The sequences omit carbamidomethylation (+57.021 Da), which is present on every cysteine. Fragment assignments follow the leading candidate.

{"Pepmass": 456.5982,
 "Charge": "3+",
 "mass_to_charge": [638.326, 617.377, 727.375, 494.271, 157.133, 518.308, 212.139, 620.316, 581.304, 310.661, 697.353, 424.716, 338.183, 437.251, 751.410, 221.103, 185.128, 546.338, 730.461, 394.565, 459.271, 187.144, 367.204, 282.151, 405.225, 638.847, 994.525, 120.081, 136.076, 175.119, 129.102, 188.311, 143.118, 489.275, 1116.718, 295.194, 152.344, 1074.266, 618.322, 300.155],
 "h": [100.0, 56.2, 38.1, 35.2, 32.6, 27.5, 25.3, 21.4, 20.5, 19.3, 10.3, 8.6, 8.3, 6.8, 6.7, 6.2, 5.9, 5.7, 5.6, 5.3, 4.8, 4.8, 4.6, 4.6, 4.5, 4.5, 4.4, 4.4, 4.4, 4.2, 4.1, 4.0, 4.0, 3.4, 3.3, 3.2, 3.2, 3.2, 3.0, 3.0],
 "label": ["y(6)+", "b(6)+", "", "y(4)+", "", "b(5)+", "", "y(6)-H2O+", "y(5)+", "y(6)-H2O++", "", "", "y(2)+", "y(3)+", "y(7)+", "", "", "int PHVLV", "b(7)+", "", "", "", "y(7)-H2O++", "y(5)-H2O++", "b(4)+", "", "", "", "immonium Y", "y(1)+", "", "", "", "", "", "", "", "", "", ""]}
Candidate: APHVLVLGSGVYR [99%]
Mods: none | Molecular formula: C63H102N18O16 | Theoretical neutral mass: 1366.7721 Da | Mass error: +0.5 ppm | Share of listed intensity explained: 64% | Cleavages seen: 9 of 12 | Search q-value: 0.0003 | Species: Mus musculus

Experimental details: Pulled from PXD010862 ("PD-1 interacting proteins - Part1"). The sample originates from Mus musculus. Sample conditions: material: CD4+ effector T cells; extract: Strep-Tactin affinity purification of PD-1 complexes. The proteins underwent trypsin digestion. Spectra from Orbitrap Fusion Lumos. Processing: isotope clusters collapsed and converted to charge 1; other peaks left as measured.